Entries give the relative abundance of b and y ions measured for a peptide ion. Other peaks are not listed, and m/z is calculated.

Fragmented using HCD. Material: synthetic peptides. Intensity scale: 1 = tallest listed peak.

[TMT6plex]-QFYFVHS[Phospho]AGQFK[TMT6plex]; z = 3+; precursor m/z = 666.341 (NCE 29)
120.081 -- 0.10 [imm F]
326.205 -- 0.05 [y3 2+]
358.229 -- 0.06 [b1]
376.276 -- 0.64 [y1]
523.344 -- 0.55 [y2]
526.282 -- 0.55 [b6 2+]
542.263 -- 0.59 [y7 2+]
591.797 -- 0.05 [y8 2+]
609.781 -- 0.35 [b7 2+]
651.403 -- 0.29 [y3]
668.361 -- 0.24 [b3]
673.810 -- 0.26 [b9 2+]
708.424 -- 0.72 [y4]
737.840 -- 0.21 [b10 2+]
779.461 -- 0.44 [y5]
815.429 -- 0.65 [b4]
914.497 -- 1.00 [b5]
946.460 -- 0.19 [y6]
1051.556 -- 0.07 [b6]

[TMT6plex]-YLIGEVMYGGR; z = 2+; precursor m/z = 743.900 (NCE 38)
175.119 -- 0.34 [y1]
232.140 -- 0.06 [y2]
289.162 -- 0.15 [y3]
393.234 -- 1.00 [b1]
452.225 -- 0.13 [y4]
506.318 -- 0.74 [b2]
583.266 -- 0.14 [y5]
619.402 -- 0.30 [b3]
676.423 -- 0.16 [b4]
682.334 -- 0.31 [y6]
805.466 -- 0.64 [b5]
811.377 -- 0.06 [y7]
868.398 -- 0.43 [y8]
904.534 -- 0.39 [b6]
981.482 -- 0.35 [y9]
1035.575 -- 0.16 [b7]
1094.566 -- 0.32 [y10]
1198.638 -- 0.04 [b8]
1312.681 -- 0.09 [b10]

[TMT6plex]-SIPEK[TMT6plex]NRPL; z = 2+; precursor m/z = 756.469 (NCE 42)
229.155 -- 0.09 [y2]
317.202 -- 1.00 [b1]
385.256 -- 0.05 [y3]
428.782 -- 0.03 [y5 2+]
430.286 -- 0.43 [b2]
499.299 -- 0.03 [y4]
541.830 -- 0.11 [y7 2+]
564.345 -- 0.04 [b6 2+]
598.372 -- 0.07 [y8 2+]
642.395 -- 0.11 [b7 2+]
656.382 -- 0.08 [b4]
856.557 -- 0.15 [y5]
1082.652 -- 0.55 [y7]
1127.682 -- 0.03 [b6]
1195.736 -- 0.07 [y8]
1283.784 -- 0.06 [b7]

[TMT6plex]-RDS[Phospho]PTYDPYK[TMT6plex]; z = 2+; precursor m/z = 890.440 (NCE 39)
376.276 -- 0.28 [y1]
386.271 -- 0.15 [b1]
501.298 -- 0.12 [b2]
539.339 -- 0.08 [y2]
636.392 -- 1.00 [y3]
751.419 -- 0.05 [y4]
914.482 -- 0.03 [y5]
1112.583 -- 0.06 [y7]
1144.487 -- 0.01 [b7]

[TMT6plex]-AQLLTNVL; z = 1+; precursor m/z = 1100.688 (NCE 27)
301.207 -- 0.08 [b1]
429.266 -- 0.25 [b2]
542.350 -- 0.46 [b3]
655.434 -- 0.70 [b4]
756.482 -- 0.43 [b5]
800.488 -- 0.02 [y7]
870.525 -- 0.57 [b6]
969.593 -- 1.00 [b7]

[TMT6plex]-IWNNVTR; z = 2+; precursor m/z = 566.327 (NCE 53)
175.119 -- 0.85 [y1]
276.167 -- 0.14 [y2]
343.254 -- 1.00 [b1]
375.235 -- 0.07 [y3]
489.278 -- 0.05 [y4]
529.334 -- 0.29 [b2]
603.321 -- 0.03 [y5]
643.377 -- 0.30 [b3]
757.419 -- 0.07 [b4]
789.400 -- 0.03 [y6]

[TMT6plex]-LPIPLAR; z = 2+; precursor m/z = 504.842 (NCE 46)
175.119 -- 1.00 [y1]
246.156 -- 0.12 [y2]
285.192 -- 0.02 [y5 2+]
343.254 -- 0.92 [b1]
359.240 -- 0.03 [y3]
440.307 -- 0.30 [b2]
456.293 -- 0.52 [y4]
553.391 -- 0.88 [b3]
569.377 -- 0.05 [y5]
666.430 -- 0.68 [y6]
763.528 -- 0.04 [b5]

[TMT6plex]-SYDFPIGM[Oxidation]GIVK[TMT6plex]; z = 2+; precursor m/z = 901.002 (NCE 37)
317.202 -- 0.15 [b1]
376.276 -- 0.33 [y1]
475.344 -- 0.19 [y2]
480.266 -- 0.08 [b2]
588.428 -- 0.04 [y3]
595.292 -- 1.00 [b3]
645.450 -- 0.15 [y4]
742.361 -- 0.31 [b4]
839.414 -- 0.09 [b5]
849.507 -- 0.03 [y6]
952.498 -- 0.09 [b6]
1009.519 -- 0.06 [b7]
1059.643 -- 0.03 [y8]
1206.712 -- 0.02 [y9]
1213.576 -- 0.01 [b9]

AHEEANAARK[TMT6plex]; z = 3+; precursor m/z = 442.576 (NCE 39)
209.103 -- 0.38 [b2]
337.729 -- 0.02 [y4 2+]
338.146 -- 0.05 [b3]
376.276 -- 0.09 [y1]
394.751 -- 0.02 [y5 2+]
430.269 -- 0.17 [y6 2+]
467.188 -- 0.03 [b4]
494.790 -- 0.39 [y7 2+]
559.312 -- 1.00 [y8 2+]
627.841 -- 0.03 [y9 2+]
652.269 -- 0.02 [b6]

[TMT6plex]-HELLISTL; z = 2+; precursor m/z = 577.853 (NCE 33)
132.102 -- 0.07 [y1]
233.150 -- 0.33 [y2]
320.182 -- 0.08 [y3]
361.724 -- 0.66 [b4 2+]
367.229 -- 0.05 [b1]
418.266 -- 0.15 [b5 2+]
433.266 -- 0.01 [y4]
461.782 -- 0.10 [b6 2+]
496.272 -- 0.16 [b2]
609.356 -- 0.52 [b3]
722.440 -- 1.00 [b4]
835.524 -- 0.38 [b5]
922.556 -- 0.11 [b6]

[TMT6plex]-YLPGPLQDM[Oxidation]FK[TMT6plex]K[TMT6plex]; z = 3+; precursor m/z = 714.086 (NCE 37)
367.270 -- 0.04 [y2 2+]
376.276 -- 0.21 [y1]
393.234 -- 0.95 [b1]
440.805 -- 0.07 [y3 2+]
506.318 -- 1.00 [b2]
514.322 -- 0.14 [y4 2+]
571.836 -- 0.01 [y5 2+]
603.370 -- 0.04 [b3]
635.865 -- 0.02 [y6 2+]
660.392 -- 0.32 [b4]
692.407 -- 0.27 [y7 2+]
733.534 -- 0.06 [y2]
740.934 -- 0.07 [y8 2+]
769.444 -- 0.05 [y9 2+]
817.971 -- 0.30 [y10 2+]
870.529 -- 0.07 [b6]
874.513 -- 0.05 [y11 2+]
880.602 -- 0.06 [y3]
882.992 -- 0.01 [b11 2+]
998.587 -- 0.02 [b7]
1027.637 -- 0.01 [y4]
1113.614 -- 0.16 [b8]
1142.664 -- 0.02 [y5]
1270.723 -- 0.02 [y6]

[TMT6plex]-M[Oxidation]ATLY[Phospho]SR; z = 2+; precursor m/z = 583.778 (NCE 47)
175.119 -- 1.00 [y1]
262.151 -- 0.25 [y2]
377.206 -- 0.08 [b1]
448.243 -- 0.05 [b2]
505.181 -- 0.14 [y3]
549.290 -- 0.13 [b3]
618.265 -- 0.47 [y4]
662.374 -- 0.05 [b4]
719.312 -- 0.25 [y5]
790.349 -- 0.52 [y6]